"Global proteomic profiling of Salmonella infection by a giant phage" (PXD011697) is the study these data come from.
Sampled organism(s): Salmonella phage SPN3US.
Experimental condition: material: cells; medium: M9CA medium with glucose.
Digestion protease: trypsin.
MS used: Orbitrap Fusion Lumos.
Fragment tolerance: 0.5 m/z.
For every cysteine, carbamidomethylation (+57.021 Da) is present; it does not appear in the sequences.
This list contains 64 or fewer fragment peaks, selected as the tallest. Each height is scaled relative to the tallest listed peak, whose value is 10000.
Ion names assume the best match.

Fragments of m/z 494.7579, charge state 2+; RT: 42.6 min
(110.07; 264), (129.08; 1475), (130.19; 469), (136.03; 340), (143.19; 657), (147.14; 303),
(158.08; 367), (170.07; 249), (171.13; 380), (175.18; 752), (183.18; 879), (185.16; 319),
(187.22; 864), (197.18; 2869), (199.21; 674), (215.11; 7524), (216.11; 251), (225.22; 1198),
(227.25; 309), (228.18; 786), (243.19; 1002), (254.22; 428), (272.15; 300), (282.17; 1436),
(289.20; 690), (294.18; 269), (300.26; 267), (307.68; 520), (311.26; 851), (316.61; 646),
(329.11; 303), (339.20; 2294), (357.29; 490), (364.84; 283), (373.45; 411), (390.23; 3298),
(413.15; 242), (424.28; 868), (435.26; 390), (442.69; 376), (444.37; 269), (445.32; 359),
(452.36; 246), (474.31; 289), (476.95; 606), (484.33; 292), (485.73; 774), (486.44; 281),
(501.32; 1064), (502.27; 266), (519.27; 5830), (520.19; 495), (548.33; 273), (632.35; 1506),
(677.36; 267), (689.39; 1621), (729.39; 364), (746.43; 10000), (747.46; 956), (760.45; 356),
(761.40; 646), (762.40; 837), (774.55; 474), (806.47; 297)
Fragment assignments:
175.18	y1 +R
289.20	y2 +N
390.23	y3 +T
519.27	y4 +E
632.35	y5 +L
689.39	y6 +G
746.43	y7 +G
243.19	b2 +EI
300.26	b3 +G
357.29	b4 +G
158.08	y1-NH3
501.32	y4-H2O
729.39	y7-NH3
225.22	b2-H2O
282.17	b3-H2O
339.20	b4-H2O
452.36	b5-H2O
215.11	a2
520.19	y4 13C
747.46	y7 13C
Putative IDs: {"EIGGLETNR": 0.99}
Modified residues: none
Elemental formula: C40H69N13O16
Theoretical neutral mass: 987.4985 Da
Mass error: +2.8 ppm
Matched intensity: 64%
Bonds covered: 7 of 8
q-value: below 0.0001
Measured neutral mass: 987.501 Da
Residues the ladder does not order: E1-I2